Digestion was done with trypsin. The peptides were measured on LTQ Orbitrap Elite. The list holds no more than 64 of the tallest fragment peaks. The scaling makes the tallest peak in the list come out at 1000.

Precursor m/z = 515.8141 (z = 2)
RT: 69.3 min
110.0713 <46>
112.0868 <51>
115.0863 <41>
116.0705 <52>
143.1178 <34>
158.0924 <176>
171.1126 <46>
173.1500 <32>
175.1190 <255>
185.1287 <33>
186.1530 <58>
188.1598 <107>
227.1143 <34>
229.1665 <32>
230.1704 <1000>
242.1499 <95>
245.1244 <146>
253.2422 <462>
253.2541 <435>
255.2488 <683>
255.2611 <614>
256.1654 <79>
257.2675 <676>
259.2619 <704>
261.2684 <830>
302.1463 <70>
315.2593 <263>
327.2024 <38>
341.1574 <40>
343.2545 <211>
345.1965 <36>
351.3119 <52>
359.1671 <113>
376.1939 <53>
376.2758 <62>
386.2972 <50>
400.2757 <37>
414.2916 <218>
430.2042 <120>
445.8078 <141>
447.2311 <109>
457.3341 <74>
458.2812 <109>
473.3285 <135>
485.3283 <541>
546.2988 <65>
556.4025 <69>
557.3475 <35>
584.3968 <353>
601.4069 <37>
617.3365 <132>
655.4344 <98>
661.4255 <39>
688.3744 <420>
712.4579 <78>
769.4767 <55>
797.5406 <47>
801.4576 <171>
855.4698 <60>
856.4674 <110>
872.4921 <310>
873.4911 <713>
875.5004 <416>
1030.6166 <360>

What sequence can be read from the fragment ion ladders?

The precursor m/z of 515.8141 at charge 2+ translates to a neutral mass of 1029.614 Da.

The y series is read from the C-terminus and starts from water plus a proton (19.018):
y1 175.1190: +156.1012 = R
y 376.1939: +201.0749 = perhaps N + S (order unknown)
y 447.2311: +71.0372 = A
y 546.2988: +99.0677 = V
y 617.3365: +71.0377 = A
y 688.3744: +71.0379 = A
MH+ - last y ion: 342.25 = L/I with the terminal +229.16

Take a proton (1.007) as the start and read the b series from the N-terminus:
b1 343.2545: +342.2472 = L/I with the terminal +229.16
b2 414.2916: +71.0371 = A
b3 485.3283: +71.0367 = A
b4 584.3968: +99.0685 = V
b5 655.4344: +71.0376 = A
b6 712.4579: +57.0235 = G
b7 769.4767: +57.0188 = G
Spacing between the final b ion and MH+ minus water: 243.13 = perhaps R + S (order unknown)

The complement of y 175.1190 lies 87.03 from b 769.4767: S

Sequence matched: (+229.16)-IAAVAGGSR (theoretical mass 1029.613 Da). Note that the steps do not separate L from I.

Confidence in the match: confident, 99%
Matched peaks:
| m/z | ion |
|---|---|
| 230.17 | whole tag |
| 485.33 | b3 |
| 688.37 | y8 |
| 1030.62 | precursor |
| 584.40 | b4 |
| 315.26 | a1 |
| 175.12 | y1 |
| 414.29 | b2 |
| 343.25 | b1 |
| 158.09 | y1-NH3 |
| 245.12 | y2-NH3 |
| 617.34 | y7 |
| 430.20 | y5-NH3 |
| 359.17 | y4-NH3 |
| 447.23 | y5 |
| 655.43 | b5 |
| 242.15 | int AAV |
| 712.46 | b6 |
| 457.33 | a3 |
| 302.15 | y3-NH3 |
| 556.40 | a4 |
| 546.30 | y6 |
| 769.48 | b7 |
| 376.19 | y4 |
| 112.09 | imm. R-NH3 |
| 386.30 | a2 |